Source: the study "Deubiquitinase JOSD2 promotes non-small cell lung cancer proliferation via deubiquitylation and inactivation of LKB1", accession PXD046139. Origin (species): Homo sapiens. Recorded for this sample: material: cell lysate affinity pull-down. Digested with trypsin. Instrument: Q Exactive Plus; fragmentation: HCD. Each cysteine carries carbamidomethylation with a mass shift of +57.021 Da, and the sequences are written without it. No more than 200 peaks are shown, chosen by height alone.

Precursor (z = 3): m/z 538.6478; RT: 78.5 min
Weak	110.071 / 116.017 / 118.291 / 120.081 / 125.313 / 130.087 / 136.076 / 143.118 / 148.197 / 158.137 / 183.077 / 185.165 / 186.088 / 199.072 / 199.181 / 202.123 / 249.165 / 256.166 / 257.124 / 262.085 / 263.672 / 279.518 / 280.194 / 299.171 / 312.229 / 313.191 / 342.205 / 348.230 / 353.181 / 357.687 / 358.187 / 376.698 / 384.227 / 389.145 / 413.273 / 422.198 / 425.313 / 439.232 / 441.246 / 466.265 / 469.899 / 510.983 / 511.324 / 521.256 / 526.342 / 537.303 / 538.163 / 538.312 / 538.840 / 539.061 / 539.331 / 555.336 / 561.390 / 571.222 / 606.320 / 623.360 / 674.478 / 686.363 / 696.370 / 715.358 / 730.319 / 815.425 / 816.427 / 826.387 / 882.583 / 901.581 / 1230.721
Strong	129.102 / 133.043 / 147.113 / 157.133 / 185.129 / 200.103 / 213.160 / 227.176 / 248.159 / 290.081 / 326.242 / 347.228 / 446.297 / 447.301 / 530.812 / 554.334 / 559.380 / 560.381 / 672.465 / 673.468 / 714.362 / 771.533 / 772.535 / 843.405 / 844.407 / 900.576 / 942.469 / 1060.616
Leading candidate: ALAQGLCEVLLVVTK
P(correct): 0.99
Could also be: nothing close
Modified residues: only the fixed ones
Calculated mass: 1612.9222 Da
Error: -0.4 ppm
Share of listed intensity explained: 82%
Cleavages seen: 13 of 14
From protein: Josephin-2 (JOSD2, Q8TAC2)
Residues: 162-176
Taxon: Homo sapiens
Order not fixed by the main ion series: A1-L2
Ion assignments: y1 at 147.113, y2 at 248.159, y3 at 347.228, y4 at 446.297, y5 at 559.380, y5 2+ at 280.194, y6 at 672.465, y7 at 771.533, y8 at 900.576, y9 at 1060.616, y9 2+ at 530.812, y11 at 1230.721, b2 at 185.129, b3 at 256.166, b4 at 384.227, b5 at 441.246, b6 at 554.334, b7 at 714.362, b8 at 843.405, b9 at 942.469, y1-H2O at 129.102, y1-NH3 at 130.087, b8-NH3 at 826.387, a2 at 157.133, a7 at 686.363, internal-VL-CO at 185.165, internal-QG at 186.088, internal-LL-CO at 199.181, internal-AQ at 200.103, internal-VL at 213.160, internal-LL at 227.176, internal-AQG at 257.124, internal-CE-CO at 262.085, internal-CE at 290.081, internal-QGL at 299.171, internal-LVV at 312.229, internal-VLL at 326.242, internal-EVL at 342.205, internal-LVVT at 413.273, internal-VLLV at 425.313, imm C(cam) at 133.043, a2 13C at 158.137, y2 13C at 249.165, y3 13C at 348.230, y4 13C at 447.301, b6 13C at 555.336, y5 13C at 560.381, y6 13C at 673.468, y6 13C2 at 674.478, b7 13C at 715.358, y7 13C at 772.535, b8 13C at 844.407, y8 13C at 901.581